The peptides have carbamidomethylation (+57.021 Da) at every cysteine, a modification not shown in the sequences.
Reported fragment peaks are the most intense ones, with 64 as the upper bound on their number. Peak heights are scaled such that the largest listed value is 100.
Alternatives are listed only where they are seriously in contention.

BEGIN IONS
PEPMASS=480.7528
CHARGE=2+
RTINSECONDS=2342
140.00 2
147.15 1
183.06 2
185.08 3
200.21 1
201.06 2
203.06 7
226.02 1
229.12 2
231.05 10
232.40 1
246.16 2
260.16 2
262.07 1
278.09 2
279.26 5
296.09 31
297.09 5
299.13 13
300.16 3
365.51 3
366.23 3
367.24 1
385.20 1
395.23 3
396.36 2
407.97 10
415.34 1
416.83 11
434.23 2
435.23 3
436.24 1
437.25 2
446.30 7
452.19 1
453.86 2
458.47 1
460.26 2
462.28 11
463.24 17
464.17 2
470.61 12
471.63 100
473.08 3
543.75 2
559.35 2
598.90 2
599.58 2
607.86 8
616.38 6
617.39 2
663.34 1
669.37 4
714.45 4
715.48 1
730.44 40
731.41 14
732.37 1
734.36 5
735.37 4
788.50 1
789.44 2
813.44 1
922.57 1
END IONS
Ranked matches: {"TENGLGEIK": "99%"}
Precursor error: -1.4 ppm; Bonds covered: 5 of 8; Protein's organism: Thermaerobacillus caldiproteolyticus; Precursor neutral mass: 959.491 Da; Stretches of unproven order: T1-E2, G6-E7, I8-K9
Ion assignments:
a2	203.06
b2	231.05
y2	260.16
y4	446.30
precursor-18^2	471.63
y5	559.35
y6	616.38
y6 M+1	617.39
y7	730.44
y7 M+1	731.41

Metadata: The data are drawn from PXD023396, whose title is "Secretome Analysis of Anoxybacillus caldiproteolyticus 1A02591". The sample comes from Thermaerobacillus caldiproteolyticus. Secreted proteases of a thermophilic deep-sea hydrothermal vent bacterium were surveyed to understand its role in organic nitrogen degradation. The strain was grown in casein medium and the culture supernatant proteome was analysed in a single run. Culture supernatant after 12 h at 55°C in casein medium; proteins precipitated with TCA/acetone, denatured in guanidine-HCl, reduced, alkylated, trypsin digested, ZipTip C18 desalted; LC-MS/MS on LTQ Orbitrap Elite. Enzyme used for proteolysis: trypsin. Note that the data were acquired on LTQ Orbitrap Elite with CID fragmentation. Fragment m/z values are accurate only to about 0.5.